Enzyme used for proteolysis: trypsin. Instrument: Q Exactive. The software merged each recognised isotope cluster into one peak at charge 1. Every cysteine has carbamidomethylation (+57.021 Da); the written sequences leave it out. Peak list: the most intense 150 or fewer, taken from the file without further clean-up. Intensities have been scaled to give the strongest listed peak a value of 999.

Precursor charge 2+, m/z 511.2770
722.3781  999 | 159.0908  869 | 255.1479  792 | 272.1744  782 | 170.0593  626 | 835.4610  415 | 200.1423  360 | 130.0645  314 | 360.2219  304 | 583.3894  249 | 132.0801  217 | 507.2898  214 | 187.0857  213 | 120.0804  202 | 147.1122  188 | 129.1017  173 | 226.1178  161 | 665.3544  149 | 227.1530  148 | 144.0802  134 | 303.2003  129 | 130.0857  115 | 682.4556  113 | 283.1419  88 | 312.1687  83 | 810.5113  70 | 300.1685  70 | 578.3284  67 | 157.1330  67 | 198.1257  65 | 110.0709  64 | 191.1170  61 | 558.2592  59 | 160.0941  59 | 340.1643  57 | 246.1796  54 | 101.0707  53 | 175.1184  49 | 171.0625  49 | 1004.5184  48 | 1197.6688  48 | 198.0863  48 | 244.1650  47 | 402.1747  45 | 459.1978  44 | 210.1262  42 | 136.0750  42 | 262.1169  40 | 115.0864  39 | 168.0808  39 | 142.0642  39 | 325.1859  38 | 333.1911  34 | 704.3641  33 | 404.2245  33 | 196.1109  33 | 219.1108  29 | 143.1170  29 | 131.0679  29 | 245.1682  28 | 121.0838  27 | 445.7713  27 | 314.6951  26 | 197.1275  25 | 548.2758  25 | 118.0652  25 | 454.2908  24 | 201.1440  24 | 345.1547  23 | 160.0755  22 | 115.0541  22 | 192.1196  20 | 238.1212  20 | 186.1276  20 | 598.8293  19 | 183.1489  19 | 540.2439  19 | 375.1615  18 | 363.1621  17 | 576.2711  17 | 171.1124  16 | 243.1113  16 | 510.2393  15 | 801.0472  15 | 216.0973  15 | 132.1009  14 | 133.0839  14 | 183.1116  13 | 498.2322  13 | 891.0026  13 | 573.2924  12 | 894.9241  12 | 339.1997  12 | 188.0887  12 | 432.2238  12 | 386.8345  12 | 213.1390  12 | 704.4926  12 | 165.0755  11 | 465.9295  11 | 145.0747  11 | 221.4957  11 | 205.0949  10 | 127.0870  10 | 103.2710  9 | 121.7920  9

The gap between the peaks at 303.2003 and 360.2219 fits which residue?
Delta = 57.0216; match: glycine (G) (residue mass 57.0215).

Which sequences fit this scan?
WLGSAFGGVK - 0.99

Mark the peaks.
- 147.1122: y1 +K
- 246.1796: y2 +V
- 303.2003: y3 +G
- 360.2219: y4 +G
- 507.2898: y5 +F
- 578.3284: y6 +A
- 665.3544: y7 +S
- 722.3781: y8 +G
- 835.4610: y9 +L
- 300.1685: b2 +WL
- 129.1017: y1-H2O
- 130.0857: y1-NH3
- 704.3641: y8-H2O
- 272.1744: a2
- 143.1170: internal LG-CO
- 171.1124: internal LG
- 191.1170: internal AF-CO
- 198.0863: internal GSA-H2O
- 205.0949: internal FG
- 216.0973: internal GSA
- 219.1108: internal AF
- 262.1169: internal FGG
- 363.1621: internal GSAF
- 120.0804: imm(F)
- 159.0908: imm(W)
- 121.0838: imm(F)+i
- 160.0941: imm(W)+i
- 192.1196: internal AF-CO+i

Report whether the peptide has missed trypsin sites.
Missed cleavages: none.